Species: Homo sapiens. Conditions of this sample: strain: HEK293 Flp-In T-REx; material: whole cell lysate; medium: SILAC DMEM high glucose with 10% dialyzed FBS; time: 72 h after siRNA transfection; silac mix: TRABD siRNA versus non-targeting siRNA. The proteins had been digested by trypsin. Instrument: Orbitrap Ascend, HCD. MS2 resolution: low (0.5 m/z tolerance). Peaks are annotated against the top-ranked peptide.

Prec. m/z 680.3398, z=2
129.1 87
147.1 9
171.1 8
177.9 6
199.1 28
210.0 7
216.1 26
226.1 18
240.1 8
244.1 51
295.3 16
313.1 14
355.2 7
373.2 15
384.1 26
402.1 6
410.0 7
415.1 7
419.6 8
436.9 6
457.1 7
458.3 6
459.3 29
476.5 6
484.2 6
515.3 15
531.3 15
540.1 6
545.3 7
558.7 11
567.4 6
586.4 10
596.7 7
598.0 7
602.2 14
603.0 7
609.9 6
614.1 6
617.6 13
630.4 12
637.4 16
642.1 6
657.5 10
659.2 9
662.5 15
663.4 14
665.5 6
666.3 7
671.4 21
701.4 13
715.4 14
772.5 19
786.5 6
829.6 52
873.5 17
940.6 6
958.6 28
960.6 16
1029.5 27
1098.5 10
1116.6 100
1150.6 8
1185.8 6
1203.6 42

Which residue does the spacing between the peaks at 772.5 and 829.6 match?
The observed gap, 57.1, agrees with the residue mass of glycine (G), 57.0.

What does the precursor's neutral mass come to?
With 1.00728 as the proton mass, (m/z − 1.00728) × 2 = 1358.665 Da.

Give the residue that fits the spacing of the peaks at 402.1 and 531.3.
The interval measures 129.2 and matches glutamate (E), residue mass 129.0.

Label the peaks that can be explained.
147.1 → y1+
373.2 → y3+
630.4 → y5+
701.4 → y6+
772.5 → y7+
829.6 → y8+
958.6 → y9+
1029.5 → y10+
515.3 → y10++
1116.6 → y11+
1203.6 → y12+
402.1 → b4+
531.3 → b5+
659.2 → b7+
355.2 → y3-H2O+
484.2 → y4-H2O+
940.6 → y9-H2O+
226.1 → b2-H2O+
313.1 → b3-H2O+
384.1 → b4-H2O+
1098.5 → b11-H2O+
129.1 → a1+
216.1 → a2+
244.1 → b2+ or y2+
558.7 → y11++ or b11++
671.4 → parent-H2O++

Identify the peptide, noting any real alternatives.
(cam)-VSSAEGAAKEEPK
Match probability: 0.85
Alternative assignments: none close

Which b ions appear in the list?
b4, b5 and b7.

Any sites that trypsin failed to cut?
1 missed, following K9.